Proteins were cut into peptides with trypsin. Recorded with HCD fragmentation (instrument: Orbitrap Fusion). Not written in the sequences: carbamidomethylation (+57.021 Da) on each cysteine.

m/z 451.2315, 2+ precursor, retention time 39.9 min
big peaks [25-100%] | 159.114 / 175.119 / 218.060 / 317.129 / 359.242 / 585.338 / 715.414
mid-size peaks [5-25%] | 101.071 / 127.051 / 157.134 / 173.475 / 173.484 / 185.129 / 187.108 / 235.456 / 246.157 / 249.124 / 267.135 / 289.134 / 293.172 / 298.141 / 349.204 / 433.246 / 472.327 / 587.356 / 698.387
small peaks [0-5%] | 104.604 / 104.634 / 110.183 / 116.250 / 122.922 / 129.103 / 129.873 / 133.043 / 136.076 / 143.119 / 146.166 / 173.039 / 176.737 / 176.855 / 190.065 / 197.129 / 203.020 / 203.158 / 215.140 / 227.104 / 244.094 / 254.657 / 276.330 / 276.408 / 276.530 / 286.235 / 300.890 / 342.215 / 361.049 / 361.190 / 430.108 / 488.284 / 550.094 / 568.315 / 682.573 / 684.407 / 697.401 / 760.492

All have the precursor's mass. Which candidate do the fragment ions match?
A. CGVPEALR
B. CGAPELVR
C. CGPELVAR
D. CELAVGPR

Chosen: A (CGVPEALR).

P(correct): 98%
Assigned peaks: y5 (585.338), b2 (218.060), y3 (359.242), b3 (317.129), y1 (175.119), y5++ (293.172), a3 (289.134), internal PEA (298.141), a2 (190.065), y5-NH3 (568.315), y6 (684.407), y3-NH3 (342.215), y4 (488.284), a1 (133.043)